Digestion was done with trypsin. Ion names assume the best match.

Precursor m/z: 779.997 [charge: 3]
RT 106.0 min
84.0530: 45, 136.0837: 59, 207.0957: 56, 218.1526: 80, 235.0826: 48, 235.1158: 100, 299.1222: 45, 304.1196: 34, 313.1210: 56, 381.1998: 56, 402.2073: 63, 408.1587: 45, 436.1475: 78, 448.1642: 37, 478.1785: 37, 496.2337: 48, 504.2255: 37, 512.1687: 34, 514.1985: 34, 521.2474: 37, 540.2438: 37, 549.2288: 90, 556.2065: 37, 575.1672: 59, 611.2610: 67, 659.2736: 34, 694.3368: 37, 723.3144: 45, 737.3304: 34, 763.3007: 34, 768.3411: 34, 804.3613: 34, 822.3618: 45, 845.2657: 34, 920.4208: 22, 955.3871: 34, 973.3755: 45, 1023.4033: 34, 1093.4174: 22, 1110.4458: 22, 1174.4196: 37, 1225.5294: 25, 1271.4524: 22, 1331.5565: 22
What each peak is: y(2) +AK at 218.1526; y(4) +DY at 496.2337; y(5) +D at 611.2610; y(8) +QSM[+15.9949] at 973.3755; b(4) at 436.1475; b(5) +L at 549.2288; b(8) +SSV at 822.3618; y(8)-H2O at 955.3871; y(11)-H2O at 1271.4524; b(8)-H2O at 804.3613
Match: M[+15.9949]SSNLSSVVQDSNQSM[+15.9949]DDYAK
Probability correct: 90%
Lower-ranked matches: none in contention
Mods: oxidation on M1 and oxidation on M16
Chemical formula: C92H148N26O41S2
Calculated monoisotopic mass: 2336.9737 Da
Explained intensity: 28%
Backbone bonds with an ion: 7 of 20
Neutral mass: 2336.969 Da
Order not fixed by the main ion series: M1-N4, S6-V8, V9-N13, Q14-M16, D18-Y19, A20-K21